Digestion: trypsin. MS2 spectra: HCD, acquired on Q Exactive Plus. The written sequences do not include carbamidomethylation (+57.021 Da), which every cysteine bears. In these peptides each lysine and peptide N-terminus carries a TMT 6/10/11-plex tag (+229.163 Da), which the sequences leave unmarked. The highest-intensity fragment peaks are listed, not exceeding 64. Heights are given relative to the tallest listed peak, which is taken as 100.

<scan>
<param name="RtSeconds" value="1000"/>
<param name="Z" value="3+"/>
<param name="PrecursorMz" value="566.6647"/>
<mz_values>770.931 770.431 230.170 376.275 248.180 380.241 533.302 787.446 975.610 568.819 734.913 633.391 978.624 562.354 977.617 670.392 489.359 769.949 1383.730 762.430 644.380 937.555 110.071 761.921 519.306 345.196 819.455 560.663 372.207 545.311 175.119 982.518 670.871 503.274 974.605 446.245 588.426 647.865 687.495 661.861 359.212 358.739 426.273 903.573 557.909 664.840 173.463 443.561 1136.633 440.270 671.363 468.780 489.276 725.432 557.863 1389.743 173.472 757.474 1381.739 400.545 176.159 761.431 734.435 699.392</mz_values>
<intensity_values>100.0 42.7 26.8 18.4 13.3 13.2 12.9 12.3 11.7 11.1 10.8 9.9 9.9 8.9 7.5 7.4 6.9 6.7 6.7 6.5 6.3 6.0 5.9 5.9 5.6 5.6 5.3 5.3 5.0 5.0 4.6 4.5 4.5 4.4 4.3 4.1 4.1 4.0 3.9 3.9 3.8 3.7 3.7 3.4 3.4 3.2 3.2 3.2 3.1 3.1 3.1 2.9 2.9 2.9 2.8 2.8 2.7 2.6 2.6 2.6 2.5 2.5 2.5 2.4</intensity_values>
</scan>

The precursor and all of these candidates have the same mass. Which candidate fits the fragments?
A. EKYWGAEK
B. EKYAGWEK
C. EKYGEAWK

C: EKYGEAWK.

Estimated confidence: 99%
What each peak is:
230.17,whole tag
358.74,b2^2
359.21,b1
376.28,y1
440.27,b3^2
468.78,b4^2
533.30,b5^2
560.66,precursor-18^3
562.35,y2
568.82,b6^2
633.39,y3
661.86,b7^2
670.39,y7^2
762.43,y4
819.46,y5
982.52,y6
1136.63,b6